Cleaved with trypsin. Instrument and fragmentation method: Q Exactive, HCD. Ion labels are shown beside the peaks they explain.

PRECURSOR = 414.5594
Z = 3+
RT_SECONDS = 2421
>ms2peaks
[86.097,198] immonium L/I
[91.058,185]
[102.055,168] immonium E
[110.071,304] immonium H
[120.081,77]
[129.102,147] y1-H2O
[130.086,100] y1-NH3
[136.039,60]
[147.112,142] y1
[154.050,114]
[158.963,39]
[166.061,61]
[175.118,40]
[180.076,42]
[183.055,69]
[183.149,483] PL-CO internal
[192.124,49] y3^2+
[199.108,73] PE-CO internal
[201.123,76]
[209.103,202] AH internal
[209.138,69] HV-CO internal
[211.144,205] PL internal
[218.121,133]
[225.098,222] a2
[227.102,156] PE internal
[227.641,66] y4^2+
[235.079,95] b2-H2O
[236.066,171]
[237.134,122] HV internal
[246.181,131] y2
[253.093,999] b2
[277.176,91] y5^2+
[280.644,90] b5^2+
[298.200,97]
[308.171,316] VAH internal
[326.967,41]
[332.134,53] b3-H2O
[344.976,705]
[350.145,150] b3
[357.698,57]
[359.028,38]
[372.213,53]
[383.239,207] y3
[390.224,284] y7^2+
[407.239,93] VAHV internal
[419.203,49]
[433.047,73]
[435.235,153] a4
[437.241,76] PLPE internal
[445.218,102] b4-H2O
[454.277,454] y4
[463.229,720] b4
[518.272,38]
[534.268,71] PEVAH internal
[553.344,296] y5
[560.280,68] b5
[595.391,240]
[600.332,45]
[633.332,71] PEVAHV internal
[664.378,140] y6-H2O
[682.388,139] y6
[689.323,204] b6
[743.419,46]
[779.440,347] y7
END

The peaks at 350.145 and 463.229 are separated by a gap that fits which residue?
gap=113.084; residue=leucine or isoleucine (L/I); residue mass=113.084

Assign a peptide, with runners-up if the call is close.
DHPLPEVAHVK
Conf.: 99%
Alternatives: none found